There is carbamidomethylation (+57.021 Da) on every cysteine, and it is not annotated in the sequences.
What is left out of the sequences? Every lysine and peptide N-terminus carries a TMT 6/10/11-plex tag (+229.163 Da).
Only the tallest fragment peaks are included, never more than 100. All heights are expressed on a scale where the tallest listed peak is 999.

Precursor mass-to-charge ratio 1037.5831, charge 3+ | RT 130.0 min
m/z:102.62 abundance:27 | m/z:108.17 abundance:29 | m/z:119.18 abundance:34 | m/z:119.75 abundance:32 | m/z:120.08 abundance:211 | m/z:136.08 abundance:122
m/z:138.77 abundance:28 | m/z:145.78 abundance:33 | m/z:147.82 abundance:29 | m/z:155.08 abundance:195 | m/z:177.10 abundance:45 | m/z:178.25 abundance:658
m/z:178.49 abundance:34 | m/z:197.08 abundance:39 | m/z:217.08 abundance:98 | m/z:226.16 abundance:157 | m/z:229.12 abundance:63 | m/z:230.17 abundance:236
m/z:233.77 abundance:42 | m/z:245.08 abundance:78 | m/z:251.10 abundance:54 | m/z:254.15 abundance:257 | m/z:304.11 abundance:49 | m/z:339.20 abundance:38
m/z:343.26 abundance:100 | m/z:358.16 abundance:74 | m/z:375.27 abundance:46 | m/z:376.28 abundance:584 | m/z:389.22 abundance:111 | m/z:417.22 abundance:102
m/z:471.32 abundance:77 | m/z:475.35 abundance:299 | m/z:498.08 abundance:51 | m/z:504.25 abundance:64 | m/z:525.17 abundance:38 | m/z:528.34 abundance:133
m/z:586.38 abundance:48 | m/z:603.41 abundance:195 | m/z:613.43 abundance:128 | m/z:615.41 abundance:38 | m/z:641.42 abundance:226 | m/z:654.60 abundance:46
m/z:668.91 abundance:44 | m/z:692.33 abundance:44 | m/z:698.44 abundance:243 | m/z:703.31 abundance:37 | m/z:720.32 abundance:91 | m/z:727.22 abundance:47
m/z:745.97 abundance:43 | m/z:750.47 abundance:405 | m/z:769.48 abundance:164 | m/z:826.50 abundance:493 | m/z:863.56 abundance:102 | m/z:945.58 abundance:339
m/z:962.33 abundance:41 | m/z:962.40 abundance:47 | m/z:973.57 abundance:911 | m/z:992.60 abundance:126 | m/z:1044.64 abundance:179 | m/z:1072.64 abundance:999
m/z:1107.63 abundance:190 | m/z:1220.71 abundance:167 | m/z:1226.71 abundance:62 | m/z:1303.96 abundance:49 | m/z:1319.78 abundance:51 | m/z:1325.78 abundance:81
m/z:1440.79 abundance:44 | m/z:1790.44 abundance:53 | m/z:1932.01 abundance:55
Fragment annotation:
ion	m/z
imm(F)	120.08
imm(Y)	136.08
int(PG)	155.08
int(SE)	217.08
int(EV)	229.12
cleaved tag	230.17
int(DE)	245.08
int(YS)	251.10
int(VPG)	254.15
int(SSE)	304.11
b1	343.26
int(IDE)	358.16
y1	376.28
int(IFQ)	389.22
int(PGVY)	417.22
b2	471.32
y2	475.35
int(PGVYS)	504.25
b3	528.34
y3-NH3	586.38
y3	603.41
a4	613.43
b4	641.42
b5	698.44
y4	750.47
b6	769.48
b7	826.50
y5	863.56
a8	945.58
b8	973.57
y6	992.60
a9	1044.64
b9	1072.64
y7	1107.63
y8	1220.71
b11	1226.71
y9	1319.78
b12	1325.78
Proposed sequence: IQGIGAGFVPGVYSSEVIDEIFQVK
Match probability: 99%
Elemental formula: C139[13C]8H230N30[15N]2O41; Theoretical neutral mass: 3109.7105 Da; Mass error: +5.4 ppm; Intensity explained: 80%; Bond coverage: 20 of 24; Precursor neutral mass: 3109.727 Da; Residues whose order the peaks leave open: P10-G11, Y13-E16

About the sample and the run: Organism(s): Desulfitobacterium hafniense DCB-2. Enzyme: trypsin. Instrument: Orbitrap Fusion Lumos; fragmentation: HCD.